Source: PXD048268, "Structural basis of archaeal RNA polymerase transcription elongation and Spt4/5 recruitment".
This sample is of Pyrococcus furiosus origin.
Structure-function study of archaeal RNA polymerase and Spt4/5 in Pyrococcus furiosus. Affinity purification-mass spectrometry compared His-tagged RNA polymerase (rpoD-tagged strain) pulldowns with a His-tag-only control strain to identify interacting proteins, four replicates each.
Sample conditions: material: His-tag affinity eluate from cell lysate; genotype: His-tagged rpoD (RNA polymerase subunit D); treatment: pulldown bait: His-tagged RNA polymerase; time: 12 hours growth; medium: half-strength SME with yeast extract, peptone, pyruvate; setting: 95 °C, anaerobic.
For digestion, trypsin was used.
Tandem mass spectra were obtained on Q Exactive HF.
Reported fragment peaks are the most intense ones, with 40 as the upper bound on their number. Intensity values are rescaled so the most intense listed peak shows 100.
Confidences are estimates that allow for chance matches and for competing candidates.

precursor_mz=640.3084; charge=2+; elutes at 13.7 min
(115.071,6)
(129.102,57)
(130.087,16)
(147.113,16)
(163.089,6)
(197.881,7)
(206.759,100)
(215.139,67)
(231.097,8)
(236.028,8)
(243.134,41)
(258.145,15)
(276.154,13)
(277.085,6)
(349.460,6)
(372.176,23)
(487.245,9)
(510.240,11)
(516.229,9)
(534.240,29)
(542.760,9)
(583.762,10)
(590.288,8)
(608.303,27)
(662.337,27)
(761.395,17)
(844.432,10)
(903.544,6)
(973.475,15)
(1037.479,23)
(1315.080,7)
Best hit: LEEM(ox)VKEEEK 99%
Modifications: oxidation on M4
Bond coverage: 8 of 9
Protein match: Rubrerythrin (PFDSM3638_05965, A0A5C0XPD9)
Residues: 126-135
Taxon: Pyrococcus furiosus
Precursor neutral mass: 1278.602 Da
Assignments:
129.102 y_1-H2O
130.087 y_1-NH3
147.113 y_1
215.139 a_2
243.134 b_2
258.145 y_2-H2O
276.154 y_2
277.085 EM(ox) internal
372.176 b_3
510.240 y_8-H2O 2+
516.229 y_4-H2O
534.240 y_4
583.762 y_9 2+
608.303 p-CH4SO 2+
662.337 y_5
761.395 y_6
973.475 y_8-CH4SO
1037.479 y_8